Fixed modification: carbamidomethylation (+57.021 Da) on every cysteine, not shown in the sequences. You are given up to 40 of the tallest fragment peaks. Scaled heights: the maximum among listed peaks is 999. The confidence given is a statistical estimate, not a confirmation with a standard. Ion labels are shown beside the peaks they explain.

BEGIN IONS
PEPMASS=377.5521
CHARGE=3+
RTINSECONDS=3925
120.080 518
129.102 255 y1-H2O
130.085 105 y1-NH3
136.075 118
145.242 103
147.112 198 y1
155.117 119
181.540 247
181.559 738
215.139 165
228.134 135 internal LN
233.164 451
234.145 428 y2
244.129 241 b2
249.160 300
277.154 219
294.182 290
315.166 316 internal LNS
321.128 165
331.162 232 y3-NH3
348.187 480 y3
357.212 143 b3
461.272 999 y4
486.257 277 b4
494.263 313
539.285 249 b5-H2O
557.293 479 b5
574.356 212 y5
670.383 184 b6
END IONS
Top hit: KDLEALLNSK, near certain
Chemical formula: C49H87N13O17 | Intensity explained: 57% | Bond coverage: 8 of 9 | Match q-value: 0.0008 | Species: Mus musculus | Observed mass: 1129.634 Da | Specificity: one end was not made by the enzyme

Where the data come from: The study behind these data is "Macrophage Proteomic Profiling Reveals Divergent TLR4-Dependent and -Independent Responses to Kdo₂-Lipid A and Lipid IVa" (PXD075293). The sample derives from Mus musculus. Immortalized mouse bone-marrow-derived macrophages were stimulated with hexa-acylated Kdo2-lipid A or tetra-acylated lipid IVa extracellularly, by transfection, or by Pam3CSK4 priming followed by transfection (non-canonical inflammasome stimulation), and profiled by label-free proteomics. These runs are a pilot comparing acyloxyacyl hydrolase (AOAH) knockout and wild-type macrophages under double stimulation with Kdo2-lipid A. Conditions of this sample: strain: immortalized bone-marrow-derived macrophages (iBMDM); material: cells; genotype: AOAH knockout; treatment: Pam3CSK4 priming then transfected Kdo2-lipid A (double stimulation); time: 6 h priming then 24 h transfection. Proteins were subjected to digestion with trypsin. Mass spectrometer: LTQ Orbitrap Elite. Fragmentation method: HCD.